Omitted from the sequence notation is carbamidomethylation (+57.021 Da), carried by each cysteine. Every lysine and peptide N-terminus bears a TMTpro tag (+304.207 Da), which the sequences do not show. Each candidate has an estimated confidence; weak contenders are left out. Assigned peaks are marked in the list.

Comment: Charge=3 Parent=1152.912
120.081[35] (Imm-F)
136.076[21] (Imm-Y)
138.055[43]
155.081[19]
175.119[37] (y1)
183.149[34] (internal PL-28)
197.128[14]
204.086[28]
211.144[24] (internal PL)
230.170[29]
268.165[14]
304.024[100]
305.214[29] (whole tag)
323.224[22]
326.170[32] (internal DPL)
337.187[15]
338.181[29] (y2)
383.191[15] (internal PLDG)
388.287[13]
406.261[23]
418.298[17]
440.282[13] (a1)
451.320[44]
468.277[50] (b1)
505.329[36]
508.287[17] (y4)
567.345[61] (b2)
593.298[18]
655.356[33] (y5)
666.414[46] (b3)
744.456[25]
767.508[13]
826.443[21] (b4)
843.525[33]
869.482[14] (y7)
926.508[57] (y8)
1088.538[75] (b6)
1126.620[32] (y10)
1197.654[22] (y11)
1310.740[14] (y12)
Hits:
1. YVVCFDPLDGSSNIDCLASIGTIFGIYR: 99%
Elemental formula: C149[13C]7H239N35[15N]2O47S2
Bond coverage: 14 of 27
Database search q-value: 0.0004
Protein: Fructose-1,6-bisphosphatase 1 (Fbp1, P19112)
Location: 114-141
Protein's organism: Rattus norvegicus
Stretches of unproven order: F5-D6, P7-C16, S19-I20, T22-I23, G25-I26

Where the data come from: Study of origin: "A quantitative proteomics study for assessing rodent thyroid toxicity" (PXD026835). Organism: Rattus norvegicus. Tissue lysed in RIPA buffer with inhibitors; SP3 digestion with trypsin; TMTpro 16-plex labelling; two fractions; nano-LC (UltiMate 3000, NanoMate ESI) on Q Exactive HF, top-15 data-dependent acquisition. The sample: strain: Wistar (RjHan:WI), male; material: liver; fraction: 2. enzyme=trypsin. These are HCD spectra acquired on Q Exactive HF.